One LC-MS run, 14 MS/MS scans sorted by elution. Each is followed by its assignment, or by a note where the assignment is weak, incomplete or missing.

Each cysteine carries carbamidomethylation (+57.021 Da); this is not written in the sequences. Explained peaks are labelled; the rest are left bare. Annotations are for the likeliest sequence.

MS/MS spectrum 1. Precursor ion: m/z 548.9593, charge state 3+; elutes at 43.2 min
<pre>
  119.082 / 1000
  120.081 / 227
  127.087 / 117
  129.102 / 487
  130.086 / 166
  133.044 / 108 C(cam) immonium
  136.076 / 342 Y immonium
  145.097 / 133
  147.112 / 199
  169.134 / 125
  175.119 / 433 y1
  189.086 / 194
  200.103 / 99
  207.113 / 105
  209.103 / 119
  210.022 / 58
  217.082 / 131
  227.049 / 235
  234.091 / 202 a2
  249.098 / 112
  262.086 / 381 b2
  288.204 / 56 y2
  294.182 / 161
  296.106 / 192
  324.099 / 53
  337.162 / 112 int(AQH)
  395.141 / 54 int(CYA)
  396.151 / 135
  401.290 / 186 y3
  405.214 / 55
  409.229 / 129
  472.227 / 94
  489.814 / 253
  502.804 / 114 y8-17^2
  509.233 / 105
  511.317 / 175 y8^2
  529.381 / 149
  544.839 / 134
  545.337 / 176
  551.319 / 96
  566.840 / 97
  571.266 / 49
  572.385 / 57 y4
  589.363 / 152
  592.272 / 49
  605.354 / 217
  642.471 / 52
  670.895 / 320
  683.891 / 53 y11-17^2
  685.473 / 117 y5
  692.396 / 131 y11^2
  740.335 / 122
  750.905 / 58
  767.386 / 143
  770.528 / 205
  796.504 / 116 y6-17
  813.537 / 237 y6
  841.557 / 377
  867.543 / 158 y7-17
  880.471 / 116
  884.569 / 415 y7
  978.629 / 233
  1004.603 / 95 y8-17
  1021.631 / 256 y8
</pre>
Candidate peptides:
1) TCYAQHAQIK(carb)LIR, fair, 75%
2) anything else, speculative, 25%

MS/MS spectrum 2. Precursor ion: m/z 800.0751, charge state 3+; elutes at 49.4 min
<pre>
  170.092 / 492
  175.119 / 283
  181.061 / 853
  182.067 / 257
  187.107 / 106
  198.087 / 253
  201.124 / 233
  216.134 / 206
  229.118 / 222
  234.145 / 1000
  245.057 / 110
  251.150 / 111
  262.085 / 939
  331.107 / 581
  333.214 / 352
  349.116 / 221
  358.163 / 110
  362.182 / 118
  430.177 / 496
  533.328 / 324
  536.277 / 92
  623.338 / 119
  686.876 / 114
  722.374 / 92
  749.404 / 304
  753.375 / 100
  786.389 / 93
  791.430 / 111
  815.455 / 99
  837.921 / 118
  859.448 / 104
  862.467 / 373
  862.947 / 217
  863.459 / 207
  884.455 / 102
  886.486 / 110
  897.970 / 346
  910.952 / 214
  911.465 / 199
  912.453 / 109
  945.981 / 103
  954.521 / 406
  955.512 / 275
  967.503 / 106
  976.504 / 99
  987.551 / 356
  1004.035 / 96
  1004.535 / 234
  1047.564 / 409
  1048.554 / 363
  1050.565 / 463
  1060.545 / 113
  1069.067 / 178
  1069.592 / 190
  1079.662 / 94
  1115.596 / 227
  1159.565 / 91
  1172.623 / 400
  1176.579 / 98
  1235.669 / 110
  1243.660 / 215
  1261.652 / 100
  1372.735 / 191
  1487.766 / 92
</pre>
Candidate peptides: unidentified

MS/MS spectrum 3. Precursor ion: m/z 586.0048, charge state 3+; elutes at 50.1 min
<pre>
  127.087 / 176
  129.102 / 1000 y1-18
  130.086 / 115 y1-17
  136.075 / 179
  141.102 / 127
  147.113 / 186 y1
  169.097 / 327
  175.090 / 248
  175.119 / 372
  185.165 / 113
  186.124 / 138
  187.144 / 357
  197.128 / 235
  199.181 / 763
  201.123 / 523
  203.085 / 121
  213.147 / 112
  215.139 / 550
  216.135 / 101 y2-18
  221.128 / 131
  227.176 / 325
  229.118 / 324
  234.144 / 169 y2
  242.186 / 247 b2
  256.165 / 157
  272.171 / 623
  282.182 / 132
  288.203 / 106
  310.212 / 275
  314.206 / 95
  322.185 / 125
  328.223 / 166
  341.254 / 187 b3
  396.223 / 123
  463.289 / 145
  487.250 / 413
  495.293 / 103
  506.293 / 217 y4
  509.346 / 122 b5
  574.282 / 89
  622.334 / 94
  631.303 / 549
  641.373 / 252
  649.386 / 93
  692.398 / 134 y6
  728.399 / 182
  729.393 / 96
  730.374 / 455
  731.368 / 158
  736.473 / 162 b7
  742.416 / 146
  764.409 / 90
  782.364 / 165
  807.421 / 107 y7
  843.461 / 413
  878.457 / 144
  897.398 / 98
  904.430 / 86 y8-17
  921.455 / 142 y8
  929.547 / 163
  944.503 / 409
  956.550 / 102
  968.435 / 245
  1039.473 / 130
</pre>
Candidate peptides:
1) LKVPAINVNDSVTK(carb)SK, tentative, 40%
2) anything else, tentative, 60%

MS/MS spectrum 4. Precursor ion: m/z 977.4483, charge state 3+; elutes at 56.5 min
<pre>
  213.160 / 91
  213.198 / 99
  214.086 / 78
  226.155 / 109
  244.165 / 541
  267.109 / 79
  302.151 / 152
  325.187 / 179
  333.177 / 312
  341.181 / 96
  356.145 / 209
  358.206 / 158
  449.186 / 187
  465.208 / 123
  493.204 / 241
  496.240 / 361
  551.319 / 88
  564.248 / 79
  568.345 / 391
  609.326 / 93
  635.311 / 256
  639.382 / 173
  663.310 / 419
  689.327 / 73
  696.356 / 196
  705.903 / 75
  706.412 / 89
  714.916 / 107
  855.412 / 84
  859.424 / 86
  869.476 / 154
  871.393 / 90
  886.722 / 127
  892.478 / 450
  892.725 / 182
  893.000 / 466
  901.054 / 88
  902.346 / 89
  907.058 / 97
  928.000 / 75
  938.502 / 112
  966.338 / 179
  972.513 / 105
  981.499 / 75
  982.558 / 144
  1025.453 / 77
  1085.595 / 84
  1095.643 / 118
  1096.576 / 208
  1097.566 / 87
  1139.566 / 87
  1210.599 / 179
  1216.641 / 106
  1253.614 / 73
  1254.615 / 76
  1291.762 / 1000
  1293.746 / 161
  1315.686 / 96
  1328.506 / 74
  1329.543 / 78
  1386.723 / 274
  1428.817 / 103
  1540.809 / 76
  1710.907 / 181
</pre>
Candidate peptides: none found

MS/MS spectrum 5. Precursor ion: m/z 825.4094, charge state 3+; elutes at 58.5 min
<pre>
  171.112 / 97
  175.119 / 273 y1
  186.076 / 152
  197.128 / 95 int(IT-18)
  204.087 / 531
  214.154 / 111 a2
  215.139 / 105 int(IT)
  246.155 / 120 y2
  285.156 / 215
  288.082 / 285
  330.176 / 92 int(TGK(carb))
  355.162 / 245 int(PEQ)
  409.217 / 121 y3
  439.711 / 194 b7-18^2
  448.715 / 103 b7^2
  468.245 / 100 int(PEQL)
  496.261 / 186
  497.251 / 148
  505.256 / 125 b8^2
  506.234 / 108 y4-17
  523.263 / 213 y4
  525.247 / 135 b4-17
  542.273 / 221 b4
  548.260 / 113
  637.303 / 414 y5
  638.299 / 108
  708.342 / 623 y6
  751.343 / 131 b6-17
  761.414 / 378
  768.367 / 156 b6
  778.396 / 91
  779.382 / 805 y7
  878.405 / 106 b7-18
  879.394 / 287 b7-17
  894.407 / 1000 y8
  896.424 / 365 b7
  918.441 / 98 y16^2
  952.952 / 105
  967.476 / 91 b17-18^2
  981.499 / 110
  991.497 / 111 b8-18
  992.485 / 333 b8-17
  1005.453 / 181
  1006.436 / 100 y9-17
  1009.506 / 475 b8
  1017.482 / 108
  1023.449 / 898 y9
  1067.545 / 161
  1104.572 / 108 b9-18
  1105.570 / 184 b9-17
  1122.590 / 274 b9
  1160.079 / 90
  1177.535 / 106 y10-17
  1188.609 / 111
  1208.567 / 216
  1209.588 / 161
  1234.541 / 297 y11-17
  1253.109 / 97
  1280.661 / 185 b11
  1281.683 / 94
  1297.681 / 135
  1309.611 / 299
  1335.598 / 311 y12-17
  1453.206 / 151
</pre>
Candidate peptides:
1) QLYHPEQLITGK(carb)EDAANNYAR, good, 90%

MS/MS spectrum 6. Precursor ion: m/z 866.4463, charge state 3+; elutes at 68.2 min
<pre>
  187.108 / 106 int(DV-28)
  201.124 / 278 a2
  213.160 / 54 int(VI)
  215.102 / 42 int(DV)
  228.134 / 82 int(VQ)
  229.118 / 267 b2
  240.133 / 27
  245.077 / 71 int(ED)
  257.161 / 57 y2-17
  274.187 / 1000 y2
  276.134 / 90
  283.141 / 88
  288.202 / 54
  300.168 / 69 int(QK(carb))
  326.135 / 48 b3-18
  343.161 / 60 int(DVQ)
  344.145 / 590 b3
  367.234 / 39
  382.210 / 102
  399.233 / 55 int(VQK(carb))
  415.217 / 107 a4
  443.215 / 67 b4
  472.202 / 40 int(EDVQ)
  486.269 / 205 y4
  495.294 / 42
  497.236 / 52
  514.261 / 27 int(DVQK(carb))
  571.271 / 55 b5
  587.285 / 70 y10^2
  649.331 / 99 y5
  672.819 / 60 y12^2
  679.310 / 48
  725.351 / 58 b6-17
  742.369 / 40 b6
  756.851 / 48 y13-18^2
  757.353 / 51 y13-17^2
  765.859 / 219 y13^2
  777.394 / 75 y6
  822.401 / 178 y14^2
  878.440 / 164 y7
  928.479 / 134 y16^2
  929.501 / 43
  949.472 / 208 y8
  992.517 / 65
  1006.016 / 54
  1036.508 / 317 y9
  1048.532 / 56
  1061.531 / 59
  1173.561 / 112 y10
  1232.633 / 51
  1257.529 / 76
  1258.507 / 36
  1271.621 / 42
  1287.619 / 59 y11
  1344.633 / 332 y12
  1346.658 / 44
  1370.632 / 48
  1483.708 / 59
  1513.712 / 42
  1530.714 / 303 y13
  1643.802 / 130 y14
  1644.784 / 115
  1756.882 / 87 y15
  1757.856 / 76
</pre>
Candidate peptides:
1) VEDVQK(carb)VIIWGNHSATQYPDVR, good, 90%

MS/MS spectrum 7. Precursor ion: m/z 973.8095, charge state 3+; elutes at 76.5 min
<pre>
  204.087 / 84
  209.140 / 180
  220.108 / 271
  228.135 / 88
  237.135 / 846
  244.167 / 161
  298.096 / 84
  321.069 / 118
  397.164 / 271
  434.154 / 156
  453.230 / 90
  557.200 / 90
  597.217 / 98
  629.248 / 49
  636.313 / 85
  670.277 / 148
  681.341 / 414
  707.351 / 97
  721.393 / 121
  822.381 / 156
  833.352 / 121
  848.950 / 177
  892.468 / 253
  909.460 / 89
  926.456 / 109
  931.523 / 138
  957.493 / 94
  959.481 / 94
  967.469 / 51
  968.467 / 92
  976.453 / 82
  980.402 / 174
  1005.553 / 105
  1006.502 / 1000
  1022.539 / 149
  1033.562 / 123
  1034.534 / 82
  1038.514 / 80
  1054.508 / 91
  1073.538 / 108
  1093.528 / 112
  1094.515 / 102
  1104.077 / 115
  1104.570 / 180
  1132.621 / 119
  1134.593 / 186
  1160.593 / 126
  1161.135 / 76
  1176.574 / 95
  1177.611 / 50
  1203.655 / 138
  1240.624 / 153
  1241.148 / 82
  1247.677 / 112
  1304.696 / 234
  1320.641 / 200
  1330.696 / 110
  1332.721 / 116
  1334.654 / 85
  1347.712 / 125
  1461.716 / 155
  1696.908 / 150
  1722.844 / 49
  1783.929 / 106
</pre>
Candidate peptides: unidentified

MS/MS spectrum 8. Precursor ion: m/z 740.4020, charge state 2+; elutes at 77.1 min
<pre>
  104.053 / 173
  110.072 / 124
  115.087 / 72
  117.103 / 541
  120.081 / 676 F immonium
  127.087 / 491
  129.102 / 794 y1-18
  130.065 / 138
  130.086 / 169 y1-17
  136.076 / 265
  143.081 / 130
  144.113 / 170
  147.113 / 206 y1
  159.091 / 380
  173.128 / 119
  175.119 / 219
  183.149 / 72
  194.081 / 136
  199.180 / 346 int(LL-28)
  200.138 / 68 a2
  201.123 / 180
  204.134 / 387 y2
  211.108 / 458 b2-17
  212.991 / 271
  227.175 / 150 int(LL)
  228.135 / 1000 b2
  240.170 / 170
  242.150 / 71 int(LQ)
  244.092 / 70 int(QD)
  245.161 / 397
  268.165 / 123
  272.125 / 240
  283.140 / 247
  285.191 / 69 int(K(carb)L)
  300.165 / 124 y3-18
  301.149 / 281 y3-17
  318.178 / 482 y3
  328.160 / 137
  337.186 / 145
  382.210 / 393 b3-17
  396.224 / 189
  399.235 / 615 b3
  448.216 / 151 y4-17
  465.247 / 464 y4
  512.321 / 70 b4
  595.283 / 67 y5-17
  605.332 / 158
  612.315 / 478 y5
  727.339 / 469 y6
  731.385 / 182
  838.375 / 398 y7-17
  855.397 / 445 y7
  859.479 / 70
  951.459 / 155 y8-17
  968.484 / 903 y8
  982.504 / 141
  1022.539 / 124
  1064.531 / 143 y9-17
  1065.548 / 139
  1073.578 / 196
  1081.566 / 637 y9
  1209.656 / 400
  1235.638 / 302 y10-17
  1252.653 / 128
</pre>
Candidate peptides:
1) VQK(carb)LLQDFFNGK, good, 90%

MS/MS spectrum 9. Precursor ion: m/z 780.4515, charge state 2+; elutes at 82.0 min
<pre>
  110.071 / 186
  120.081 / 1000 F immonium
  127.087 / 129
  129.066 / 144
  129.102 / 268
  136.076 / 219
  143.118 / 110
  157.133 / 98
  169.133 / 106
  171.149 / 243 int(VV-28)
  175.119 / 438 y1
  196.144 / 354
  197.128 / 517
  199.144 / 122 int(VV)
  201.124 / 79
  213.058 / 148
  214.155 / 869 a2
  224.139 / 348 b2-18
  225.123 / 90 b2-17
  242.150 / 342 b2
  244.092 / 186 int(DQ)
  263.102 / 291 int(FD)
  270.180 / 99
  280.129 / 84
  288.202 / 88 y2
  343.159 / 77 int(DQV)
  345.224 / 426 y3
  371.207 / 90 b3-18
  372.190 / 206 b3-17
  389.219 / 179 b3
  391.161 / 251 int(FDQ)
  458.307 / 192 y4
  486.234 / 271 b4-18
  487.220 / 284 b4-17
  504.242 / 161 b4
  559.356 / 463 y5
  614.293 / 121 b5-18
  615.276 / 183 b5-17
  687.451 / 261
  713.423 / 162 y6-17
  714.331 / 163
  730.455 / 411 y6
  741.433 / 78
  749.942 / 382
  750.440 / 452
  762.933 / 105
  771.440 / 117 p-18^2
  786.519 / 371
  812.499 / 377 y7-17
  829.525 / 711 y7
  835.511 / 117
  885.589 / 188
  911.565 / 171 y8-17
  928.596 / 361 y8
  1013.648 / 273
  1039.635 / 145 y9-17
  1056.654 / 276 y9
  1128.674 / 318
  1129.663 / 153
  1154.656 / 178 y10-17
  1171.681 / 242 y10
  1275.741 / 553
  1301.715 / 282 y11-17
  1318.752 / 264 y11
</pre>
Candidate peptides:
1) QLFDQVVK(carb)TIGLR, good, 90%

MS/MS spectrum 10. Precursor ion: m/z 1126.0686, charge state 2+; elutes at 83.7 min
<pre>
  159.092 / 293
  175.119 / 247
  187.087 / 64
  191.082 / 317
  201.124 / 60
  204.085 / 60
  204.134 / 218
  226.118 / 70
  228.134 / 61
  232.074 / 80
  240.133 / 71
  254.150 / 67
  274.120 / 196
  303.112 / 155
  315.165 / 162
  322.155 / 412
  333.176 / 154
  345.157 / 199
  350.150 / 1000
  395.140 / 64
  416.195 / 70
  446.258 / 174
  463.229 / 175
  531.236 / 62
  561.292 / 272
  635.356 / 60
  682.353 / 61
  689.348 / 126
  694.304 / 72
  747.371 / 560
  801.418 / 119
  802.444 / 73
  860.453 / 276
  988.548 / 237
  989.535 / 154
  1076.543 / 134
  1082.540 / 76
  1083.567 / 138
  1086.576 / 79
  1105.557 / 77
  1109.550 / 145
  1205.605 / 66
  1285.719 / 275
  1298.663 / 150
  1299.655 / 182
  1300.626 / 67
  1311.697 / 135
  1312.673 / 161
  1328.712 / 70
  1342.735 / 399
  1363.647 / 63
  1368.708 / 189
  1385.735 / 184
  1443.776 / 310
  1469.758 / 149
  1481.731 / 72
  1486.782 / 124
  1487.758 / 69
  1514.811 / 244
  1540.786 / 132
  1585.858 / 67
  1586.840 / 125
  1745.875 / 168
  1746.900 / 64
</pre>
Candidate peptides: unassigned

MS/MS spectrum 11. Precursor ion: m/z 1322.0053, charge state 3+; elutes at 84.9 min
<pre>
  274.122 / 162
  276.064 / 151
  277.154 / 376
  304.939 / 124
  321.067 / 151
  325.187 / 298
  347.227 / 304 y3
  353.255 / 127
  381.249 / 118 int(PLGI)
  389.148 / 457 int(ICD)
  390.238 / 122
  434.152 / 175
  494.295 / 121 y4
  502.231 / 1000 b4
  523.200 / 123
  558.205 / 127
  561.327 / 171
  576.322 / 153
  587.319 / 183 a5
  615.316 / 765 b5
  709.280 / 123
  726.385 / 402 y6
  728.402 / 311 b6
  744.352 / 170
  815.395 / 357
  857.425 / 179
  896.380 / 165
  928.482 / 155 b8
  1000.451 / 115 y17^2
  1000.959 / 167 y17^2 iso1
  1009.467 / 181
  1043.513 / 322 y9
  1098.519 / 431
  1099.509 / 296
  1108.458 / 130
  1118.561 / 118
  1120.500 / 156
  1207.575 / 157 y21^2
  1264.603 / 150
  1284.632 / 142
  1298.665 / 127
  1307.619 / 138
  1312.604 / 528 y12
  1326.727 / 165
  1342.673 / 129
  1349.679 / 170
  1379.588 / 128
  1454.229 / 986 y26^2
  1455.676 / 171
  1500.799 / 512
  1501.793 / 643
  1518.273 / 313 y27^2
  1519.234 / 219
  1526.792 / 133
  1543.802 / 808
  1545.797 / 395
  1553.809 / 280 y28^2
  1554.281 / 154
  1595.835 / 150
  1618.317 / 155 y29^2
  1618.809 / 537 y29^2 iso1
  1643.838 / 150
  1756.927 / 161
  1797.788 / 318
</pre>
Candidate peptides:
1) IICDLIEAKPLGIISVLDEECLRPGDTTDMTFLSK with an M+1 precursor, tentative, 40%
2) anything else, tentative, 60%

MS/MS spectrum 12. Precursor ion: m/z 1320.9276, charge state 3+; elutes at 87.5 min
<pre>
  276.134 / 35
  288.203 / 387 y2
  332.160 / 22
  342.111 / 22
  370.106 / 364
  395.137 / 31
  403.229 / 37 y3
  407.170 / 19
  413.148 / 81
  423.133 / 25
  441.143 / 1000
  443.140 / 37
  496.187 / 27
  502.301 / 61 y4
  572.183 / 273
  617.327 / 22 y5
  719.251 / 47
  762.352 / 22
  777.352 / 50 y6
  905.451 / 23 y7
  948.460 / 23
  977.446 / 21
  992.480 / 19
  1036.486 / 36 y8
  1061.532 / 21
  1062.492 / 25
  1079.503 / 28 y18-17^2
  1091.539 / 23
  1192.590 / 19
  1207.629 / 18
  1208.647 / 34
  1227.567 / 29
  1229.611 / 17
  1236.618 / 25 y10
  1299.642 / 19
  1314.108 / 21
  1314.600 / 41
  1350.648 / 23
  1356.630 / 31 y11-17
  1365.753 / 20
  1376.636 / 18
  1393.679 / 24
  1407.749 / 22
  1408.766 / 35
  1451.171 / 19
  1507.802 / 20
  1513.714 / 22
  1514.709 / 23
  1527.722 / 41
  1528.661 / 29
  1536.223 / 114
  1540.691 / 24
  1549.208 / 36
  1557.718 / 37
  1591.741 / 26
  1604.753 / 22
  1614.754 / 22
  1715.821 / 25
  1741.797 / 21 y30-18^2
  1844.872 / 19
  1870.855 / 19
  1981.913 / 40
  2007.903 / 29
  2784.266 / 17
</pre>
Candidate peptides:
1) CPEAMFQPSFLGMESAGIHETTYHSIMKCDVDIR with an M+3 precursor, tentative, 40%
2) CPEAMFQ(deam)PSFLGMESAGIHETTYHSIMKCDVDIR with an M+2 precursor, speculative, 15%
3) anything else, tentative, 45%

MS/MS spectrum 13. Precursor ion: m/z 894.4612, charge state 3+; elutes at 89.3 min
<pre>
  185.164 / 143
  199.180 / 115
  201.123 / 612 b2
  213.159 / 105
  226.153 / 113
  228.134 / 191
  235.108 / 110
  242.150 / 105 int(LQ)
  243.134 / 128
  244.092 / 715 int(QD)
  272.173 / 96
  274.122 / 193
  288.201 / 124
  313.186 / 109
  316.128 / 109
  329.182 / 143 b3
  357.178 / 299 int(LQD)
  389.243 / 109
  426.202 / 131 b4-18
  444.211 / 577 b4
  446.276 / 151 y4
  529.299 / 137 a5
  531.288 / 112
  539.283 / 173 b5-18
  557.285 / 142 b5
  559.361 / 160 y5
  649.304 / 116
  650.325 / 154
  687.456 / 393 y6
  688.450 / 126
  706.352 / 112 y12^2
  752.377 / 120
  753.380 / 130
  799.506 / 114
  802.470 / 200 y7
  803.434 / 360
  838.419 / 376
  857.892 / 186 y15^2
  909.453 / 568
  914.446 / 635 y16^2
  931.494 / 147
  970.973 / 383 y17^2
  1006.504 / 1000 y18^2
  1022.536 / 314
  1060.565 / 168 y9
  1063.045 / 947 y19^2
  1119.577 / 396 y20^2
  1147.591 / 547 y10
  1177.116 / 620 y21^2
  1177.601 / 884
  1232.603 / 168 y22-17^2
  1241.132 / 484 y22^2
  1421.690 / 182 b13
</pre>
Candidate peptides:
1) SLQDIIAILGMDELSEEDKLTVAR + a sodium ion in place of a proton (+21.982 Da) (site open), good, 90%

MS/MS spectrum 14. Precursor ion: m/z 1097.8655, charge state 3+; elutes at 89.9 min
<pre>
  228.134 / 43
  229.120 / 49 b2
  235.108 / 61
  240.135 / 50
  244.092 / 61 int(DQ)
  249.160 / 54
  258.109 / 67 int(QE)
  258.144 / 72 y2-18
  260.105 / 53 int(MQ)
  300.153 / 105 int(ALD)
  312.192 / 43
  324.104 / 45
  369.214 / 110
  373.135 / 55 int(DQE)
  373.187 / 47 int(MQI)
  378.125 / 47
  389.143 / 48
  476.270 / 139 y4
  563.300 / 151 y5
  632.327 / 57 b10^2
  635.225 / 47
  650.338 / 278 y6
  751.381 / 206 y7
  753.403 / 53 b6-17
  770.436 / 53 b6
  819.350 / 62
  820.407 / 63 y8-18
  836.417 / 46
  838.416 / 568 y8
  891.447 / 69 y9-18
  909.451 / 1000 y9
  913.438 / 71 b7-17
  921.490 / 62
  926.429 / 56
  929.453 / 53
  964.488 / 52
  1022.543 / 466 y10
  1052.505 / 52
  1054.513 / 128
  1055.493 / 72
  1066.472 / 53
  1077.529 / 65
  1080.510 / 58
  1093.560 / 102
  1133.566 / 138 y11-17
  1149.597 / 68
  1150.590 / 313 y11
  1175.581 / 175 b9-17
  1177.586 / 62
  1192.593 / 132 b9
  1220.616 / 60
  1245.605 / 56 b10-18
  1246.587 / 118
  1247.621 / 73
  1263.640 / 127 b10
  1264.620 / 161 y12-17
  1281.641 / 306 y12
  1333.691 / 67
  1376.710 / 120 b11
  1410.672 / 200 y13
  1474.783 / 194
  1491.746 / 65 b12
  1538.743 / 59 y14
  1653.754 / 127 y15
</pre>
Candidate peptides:
1) DIKEK(carb)LCYVALDFDQEMQIASTSSSLEK, tentative, 45%
2) DIK(carb)EKLCYVALDFDQEMQIASTSSSLEK, tentative, 45%

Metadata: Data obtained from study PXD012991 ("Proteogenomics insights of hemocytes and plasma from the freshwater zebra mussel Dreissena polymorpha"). The sample is from Dreissena polymorpha. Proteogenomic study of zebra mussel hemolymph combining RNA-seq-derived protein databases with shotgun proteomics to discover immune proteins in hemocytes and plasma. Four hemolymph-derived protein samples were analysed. Proteolysis was carried out with trypsin. Measured on Q Exactive.